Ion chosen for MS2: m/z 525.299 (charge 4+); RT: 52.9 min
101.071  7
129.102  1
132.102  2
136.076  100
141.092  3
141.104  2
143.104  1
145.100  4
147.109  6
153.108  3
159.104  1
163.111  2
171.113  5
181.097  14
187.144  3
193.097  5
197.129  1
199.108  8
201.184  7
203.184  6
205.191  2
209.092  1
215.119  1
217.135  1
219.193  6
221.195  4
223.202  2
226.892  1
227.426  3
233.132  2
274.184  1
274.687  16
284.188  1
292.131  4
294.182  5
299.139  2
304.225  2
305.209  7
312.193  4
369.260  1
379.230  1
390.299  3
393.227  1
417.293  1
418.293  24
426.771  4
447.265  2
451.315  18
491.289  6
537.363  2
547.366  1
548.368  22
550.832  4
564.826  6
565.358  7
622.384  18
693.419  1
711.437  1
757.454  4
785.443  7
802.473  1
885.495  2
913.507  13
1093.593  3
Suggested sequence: (+304.21)-LFGYQPTIYYPK(+304.21), 0.99
Modifications: an iTRAQ 8-plex tag on the N-terminus and an iTRAQ 8-plex tag on K12
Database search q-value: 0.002
Observed mass: 2097.167 Da
Order taken from the database: P6-Y9
Peak labels:
451.315 y1
548.368 y2
274.687 y2^2+
711.437 y3
418.293 b1
565.358 b2
622.384 b3
785.443 b4
913.507 b5
693.419 y3-18
1093.593 b7-18
390.299 a1
537.363 a2
757.454 a4
171.113 internal PT-28
181.097 internal PT-18
199.108 internal PT
101.071 imm Q
136.076 imm Y
305.209 tag ion

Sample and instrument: The biological material was derived from Capra hircus. Sample details: strain: Anhui white goat; material: ovary; itraq mix: prepubertal and pubertal ovaries. The proteins were cleaved with trypsin. Instrument for these spectra: Q Exactive HF.